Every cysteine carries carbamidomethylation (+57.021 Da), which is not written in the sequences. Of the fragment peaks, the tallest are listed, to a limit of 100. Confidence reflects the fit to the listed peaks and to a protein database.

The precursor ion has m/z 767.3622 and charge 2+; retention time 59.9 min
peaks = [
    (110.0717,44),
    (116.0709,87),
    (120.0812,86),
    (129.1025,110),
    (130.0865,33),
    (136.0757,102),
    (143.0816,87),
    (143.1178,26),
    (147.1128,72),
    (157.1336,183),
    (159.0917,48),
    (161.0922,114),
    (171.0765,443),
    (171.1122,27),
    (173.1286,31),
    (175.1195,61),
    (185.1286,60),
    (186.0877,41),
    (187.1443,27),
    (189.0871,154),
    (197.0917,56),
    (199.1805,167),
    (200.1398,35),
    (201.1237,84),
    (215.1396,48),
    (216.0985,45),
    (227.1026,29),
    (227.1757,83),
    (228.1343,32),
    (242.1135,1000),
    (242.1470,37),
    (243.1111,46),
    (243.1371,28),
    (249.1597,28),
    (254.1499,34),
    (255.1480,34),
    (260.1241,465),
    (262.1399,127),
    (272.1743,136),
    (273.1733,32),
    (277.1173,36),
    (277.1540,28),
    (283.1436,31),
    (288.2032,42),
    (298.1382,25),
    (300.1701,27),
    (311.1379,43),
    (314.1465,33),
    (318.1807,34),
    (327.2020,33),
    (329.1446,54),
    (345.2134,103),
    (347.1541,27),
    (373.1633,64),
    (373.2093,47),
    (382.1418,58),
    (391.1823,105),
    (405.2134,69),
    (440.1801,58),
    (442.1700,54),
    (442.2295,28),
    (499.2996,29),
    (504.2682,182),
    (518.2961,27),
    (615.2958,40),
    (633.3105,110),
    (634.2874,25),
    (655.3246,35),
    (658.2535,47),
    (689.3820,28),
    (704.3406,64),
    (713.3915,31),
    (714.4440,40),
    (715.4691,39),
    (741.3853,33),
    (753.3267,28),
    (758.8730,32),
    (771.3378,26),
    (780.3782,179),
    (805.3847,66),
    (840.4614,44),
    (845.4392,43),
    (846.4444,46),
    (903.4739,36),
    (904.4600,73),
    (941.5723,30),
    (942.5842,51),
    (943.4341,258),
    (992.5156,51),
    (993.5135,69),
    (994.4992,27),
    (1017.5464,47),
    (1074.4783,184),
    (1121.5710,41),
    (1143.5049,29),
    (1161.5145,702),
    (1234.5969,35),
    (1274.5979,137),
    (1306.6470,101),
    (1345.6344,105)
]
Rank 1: STAISMYFELEDK - very high
Mods: none | Molecular formula: C68H104N14O24S | Intensity explained: 64% | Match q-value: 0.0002 | Source protein: Tr-type G domain-containing protein (PSYICH_LOCUS7220, A0A9P0CXX5) | Protein positions: 72-84 | Protein's organism: Psylliodes chrysocephalus | Stretches of unproven order: S1-T2
Fragment assignments:
- 242.1135: b3-H2O+
- 1161.5145: y9+
- 260.1241: b3+
- 171.0765: b2-H2O+
- 943.4341: y7+
- 1074.4783: y8+
- 157.1336: AI-CO internal
- 504.2682: y4+
- 780.3782: y6+
- 189.0871: b2+
- 1274.5979: y10+
- 262.1399: y2+
- 161.0922: a2+
- 633.3105: y5+
- 129.1025: y1-H2O+
- 391.1823: y3+
- 1345.6344: y11+
- 345.2134: a4+
- 136.0757: imm. Y
- 120.0812: imm. F
- 201.1237: IS internal
- 147.1128: y1+
- 185.1286: AI internal
- 440.1801: YFE internal
- 382.1418: SMY internal
- 373.2093: b4+
- 311.1379: YF internal
- 615.2958: y5-H2O+
- 277.1173: FE internal
- 130.0865: y1-NH3+
- 283.1436: YF-CO internal
- 173.1286: IS-CO internal
- 1143.5049: y9-H2O+
- 442.2295: b5-H2O+

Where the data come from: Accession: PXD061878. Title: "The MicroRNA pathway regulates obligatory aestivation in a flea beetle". The sample was taken from Psylliodes chrysocephalus. Sample details: material: whole body, adult females (pool of 4). Digest: trypsin. Instrument: Q Exactive; fragmentation: HCD.